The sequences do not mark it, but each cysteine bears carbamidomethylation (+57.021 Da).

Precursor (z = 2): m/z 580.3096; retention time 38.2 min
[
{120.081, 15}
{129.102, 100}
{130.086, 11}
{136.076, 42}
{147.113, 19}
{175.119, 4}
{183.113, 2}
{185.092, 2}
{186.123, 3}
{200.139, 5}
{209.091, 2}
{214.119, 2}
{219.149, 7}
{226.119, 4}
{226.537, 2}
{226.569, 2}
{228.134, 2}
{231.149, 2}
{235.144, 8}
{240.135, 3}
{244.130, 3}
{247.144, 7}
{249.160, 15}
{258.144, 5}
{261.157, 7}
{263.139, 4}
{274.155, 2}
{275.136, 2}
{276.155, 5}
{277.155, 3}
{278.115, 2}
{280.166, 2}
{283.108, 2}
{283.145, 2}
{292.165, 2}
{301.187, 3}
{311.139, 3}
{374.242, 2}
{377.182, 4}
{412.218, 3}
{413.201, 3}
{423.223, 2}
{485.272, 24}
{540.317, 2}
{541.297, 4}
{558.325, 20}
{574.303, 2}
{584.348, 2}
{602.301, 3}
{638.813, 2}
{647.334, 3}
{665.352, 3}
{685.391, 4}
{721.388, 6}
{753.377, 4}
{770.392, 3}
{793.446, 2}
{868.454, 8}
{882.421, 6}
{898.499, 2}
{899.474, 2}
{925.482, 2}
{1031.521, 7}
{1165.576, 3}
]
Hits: {"KYFYPSLNK": 0.99}
Modifications: none; Precursor error: -2.3 ppm; Share of listed intensity explained: 60%; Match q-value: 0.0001; Protein: PLP-dependent enzyme possibly involved in cell wall biogenesis (Ferpe_1104, H9UCG5); Taxon: Fervidobacterium pennivorans; Measured neutral mass: 1158.605 Da
Fragment ions: 120.081 -> imm(F), 129.102 -> y1-H2O, 130.086 -> y1-NH3, 136.076 -> imm(Y), 147.113 -> y1, 244.130 -> y2-NH3, 261.157 -> y2, 274.155 -> b2-H2O, 275.136 -> b2-NH3, 292.165 -> b2, 374.242 -> y3, 412.218 -> int(PSLN), 540.317 -> y5-H2O, 541.297 -> y5-NH3, 558.325 -> y5, 574.303 -> a4, 602.301 -> b4, 721.388 -> y6, 868.454 -> y7, 899.474 -> b7, 1031.521 -> y8
Further peaks fit a co-eluting peptide: VYNVTVPPSGK/2 at m/z 580.82, with 263.139 -> b2, 377.182 -> b3, 485.272 -> y5, 685.391 -> y7, 898.499 -> y9

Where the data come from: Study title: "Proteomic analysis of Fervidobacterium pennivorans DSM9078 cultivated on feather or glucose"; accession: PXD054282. The sample was taken from Fervidobacterium pennivorans DSM 9078. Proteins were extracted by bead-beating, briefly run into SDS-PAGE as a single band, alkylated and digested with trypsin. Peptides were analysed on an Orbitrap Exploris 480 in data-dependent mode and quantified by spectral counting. Sample details: strain: DSM 9078; genome: CP003260. Peptides were generated by digestion with trypsin. Acquisition instrument: Orbitrap Exploris 480.